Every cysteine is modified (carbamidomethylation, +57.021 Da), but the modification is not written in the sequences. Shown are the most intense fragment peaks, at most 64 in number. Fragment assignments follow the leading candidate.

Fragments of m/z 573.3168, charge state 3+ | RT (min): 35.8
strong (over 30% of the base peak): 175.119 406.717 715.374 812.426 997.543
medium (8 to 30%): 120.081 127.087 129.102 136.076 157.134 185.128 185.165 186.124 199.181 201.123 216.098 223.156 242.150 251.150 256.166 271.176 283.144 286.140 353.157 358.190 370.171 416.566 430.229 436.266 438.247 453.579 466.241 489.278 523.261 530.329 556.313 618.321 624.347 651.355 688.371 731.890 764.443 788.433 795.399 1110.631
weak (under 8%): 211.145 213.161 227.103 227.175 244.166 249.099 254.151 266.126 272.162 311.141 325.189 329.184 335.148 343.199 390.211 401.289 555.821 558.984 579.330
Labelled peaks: 175.119: y1 | 186.124: internal GK | 201.123: internal LS | 216.098: internal SQ | 223.156: internal HL-CO | 227.103: internal PE | 251.150: internal HL | 256.166: b2 | 266.126: internal QH | 325.189: b3-H2O | 329.184: internal LSQ | 335.148: internal SQH-H2O | 343.199: b3 | 353.157: internal SQH | 358.190: y6 2+ | 390.211: y3 | 406.717: y7 2+ | 436.266: internal HLGK | 466.241: internal LSQH | 489.278: y4 | 555.821: y10 2+ | 618.321: y5 | 624.347: y11 2+ | 688.371: y12 2+ | 715.374: y6 | 731.890: y13 2+ | 788.433: y14 2+ | 795.399: y7-NH3 | 812.426: y7 | 997.543: y9 | 1110.631: y10
Possible identities: {"[Carbamyl]-VLSQHLGKPPEVTNR": "99%"}
Modified residues: carbamylation on the N-terminus
Formula: C74H124N24O23
Precursor error: +0.8 ppm
Intensity explained: 66%
Order not fixed by the main ion series: G7-K8, T13-N14

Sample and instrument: The origin of the sample is Homo sapiens. Conditions of this sample: clinical group: histologically normal; time: adult; material: monocytes; extract: basic reversed-phase peptide fractionation; method: basic reversed-phase fractionation, LTQ Orbitrap Elite; fraction: 26. The fragmentation method was HCD.